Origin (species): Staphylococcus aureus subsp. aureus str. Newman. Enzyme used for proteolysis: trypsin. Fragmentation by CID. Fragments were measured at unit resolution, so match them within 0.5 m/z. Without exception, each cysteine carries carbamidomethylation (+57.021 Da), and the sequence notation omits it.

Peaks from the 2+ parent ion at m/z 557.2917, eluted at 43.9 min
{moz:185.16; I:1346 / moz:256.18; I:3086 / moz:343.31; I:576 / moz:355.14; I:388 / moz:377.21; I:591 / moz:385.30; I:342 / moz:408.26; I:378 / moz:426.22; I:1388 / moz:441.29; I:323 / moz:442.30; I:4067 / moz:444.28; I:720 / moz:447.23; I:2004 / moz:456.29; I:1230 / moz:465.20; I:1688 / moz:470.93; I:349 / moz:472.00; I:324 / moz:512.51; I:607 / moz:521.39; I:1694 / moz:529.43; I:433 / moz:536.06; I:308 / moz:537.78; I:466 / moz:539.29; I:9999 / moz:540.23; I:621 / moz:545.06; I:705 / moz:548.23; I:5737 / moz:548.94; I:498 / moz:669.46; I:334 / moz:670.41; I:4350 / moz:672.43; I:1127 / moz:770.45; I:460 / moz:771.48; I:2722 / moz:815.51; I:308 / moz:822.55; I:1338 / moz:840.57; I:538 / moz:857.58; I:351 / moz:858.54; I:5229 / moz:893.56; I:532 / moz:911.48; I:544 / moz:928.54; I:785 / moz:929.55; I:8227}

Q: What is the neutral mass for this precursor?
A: (m/z − 1.00728) × 2 = 1112.569 Da.

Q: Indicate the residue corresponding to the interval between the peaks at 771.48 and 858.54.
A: The match is serine (S): gap 87.06, residue mass 87.03.

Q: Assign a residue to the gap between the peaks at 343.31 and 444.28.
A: Spacing 100.97 -> threonine (T), residue mass 101.05.

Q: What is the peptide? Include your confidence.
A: AIASTIDGEAR[Label:13C(6)15N(4)]
Confidence in the match: 0.99
Also possible: -

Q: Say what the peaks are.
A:
539.29 → b6-H2O or y5-H2O
929.55 → y9
548.23 → parent-H2O(2+)
858.54 → y8
670.41 → y6
442.30 → y4
256.18 → y2 or b3
771.48 → y7
465.20 → y9(2+)
426.22 → b5-H2O
185.16 → y1 or b2
456.29 → y9-H2O(2+)
672.43 → b7
444.28 → b5
343.31 → b4
529.43 → a6
385.30 → y3